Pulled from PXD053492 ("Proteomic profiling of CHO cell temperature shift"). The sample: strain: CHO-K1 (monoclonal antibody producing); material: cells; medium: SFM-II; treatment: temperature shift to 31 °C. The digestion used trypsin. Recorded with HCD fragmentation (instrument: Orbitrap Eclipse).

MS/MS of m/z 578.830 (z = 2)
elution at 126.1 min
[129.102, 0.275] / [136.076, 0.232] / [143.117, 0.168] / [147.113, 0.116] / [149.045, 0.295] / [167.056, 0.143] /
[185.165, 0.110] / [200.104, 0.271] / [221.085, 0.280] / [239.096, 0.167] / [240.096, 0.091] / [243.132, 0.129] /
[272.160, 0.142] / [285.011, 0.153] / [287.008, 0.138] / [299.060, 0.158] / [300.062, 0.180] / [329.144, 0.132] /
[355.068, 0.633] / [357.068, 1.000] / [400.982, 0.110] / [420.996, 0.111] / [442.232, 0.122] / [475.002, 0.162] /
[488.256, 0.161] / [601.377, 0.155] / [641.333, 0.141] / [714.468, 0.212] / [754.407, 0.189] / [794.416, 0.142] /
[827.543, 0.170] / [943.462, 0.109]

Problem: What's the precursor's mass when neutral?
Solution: 1155.645 Da, the result of (m/z minus 1.00728) times 2.

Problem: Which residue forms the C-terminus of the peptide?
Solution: Threonine (T).

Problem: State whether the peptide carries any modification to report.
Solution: No modification to report.

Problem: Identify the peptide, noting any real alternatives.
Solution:
1. AQELQALLGLT - 98%

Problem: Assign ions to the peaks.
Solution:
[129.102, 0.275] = ? / [136.076, 0.232] = ? / [143.117, 0.168] = ? / [147.113, 0.116] = ? / [149.045, 0.295] = ? / [167.056, 0.143] = ? /
[185.165, 0.110] = ? / [200.104, 0.271] = b2 / [221.085, 0.280] = ? / [239.096, 0.167] = ? / [240.096, 0.091] = ? / [243.132, 0.129] = ? /
[272.160, 0.142] = y3-H2O / [285.011, 0.153] = ? / [287.008, 0.138] = ? / [299.060, 0.158] = ? / [300.062, 0.180] = ? / [329.144, 0.132] = b3 /
[355.068, 0.633] = ? / [357.068, 1.000] = ? / [400.982, 0.110] = ? / [420.996, 0.111] = ? / [442.232, 0.122] = b4 / [475.002, 0.162] = ? /
[488.256, 0.161] = ? / [601.377, 0.155] = ? / [641.333, 0.141] = b6 / [714.468, 0.212] = ? / [754.407, 0.189] = b7 / [794.416, 0.142] = ? /
[827.543, 0.170] = ? / [943.462, 0.109] = ?